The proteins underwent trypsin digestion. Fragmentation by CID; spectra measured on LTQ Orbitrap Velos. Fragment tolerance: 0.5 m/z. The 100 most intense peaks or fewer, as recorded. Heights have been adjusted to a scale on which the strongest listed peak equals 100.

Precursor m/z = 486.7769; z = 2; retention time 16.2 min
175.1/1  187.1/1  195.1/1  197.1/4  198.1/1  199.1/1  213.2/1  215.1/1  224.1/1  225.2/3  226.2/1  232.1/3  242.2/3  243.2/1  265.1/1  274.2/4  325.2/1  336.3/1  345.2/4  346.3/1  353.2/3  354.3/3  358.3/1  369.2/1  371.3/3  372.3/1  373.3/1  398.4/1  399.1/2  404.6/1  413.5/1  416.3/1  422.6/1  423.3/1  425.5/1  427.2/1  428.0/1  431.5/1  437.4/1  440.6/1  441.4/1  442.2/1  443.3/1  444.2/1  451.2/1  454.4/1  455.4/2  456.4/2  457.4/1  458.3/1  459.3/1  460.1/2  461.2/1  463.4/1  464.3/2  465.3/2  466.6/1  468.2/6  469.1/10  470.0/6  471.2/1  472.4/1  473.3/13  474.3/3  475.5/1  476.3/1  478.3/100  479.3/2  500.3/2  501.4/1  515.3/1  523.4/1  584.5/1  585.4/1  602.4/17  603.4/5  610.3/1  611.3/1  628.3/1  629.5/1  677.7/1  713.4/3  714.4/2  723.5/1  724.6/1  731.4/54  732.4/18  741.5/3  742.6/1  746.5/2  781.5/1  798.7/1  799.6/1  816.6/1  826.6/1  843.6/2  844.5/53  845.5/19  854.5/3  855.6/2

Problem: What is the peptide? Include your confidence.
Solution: KLEEQLGR
Match probability: 99%
Runners-up: none found

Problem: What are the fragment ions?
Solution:
* 225.2 = b2-NH3
* 232.1 = y2
* 242.2 = b2
* 345.2 = y3
* 353.2 = b3-H2O
* 371.3 = b3
* 473.3 = y4
* 474.3 = y4 M+1
* 500.3 = b4
* 501.4 = b4 M+1
* 602.4 = y5
* 603.4 = y5 M+1
* 731.4 = y6
* 732.4 = y6 M+1
* 741.5 = b6
* 742.6 = b6 M+1
* 844.5 = y7
* 845.5 = y7 M+1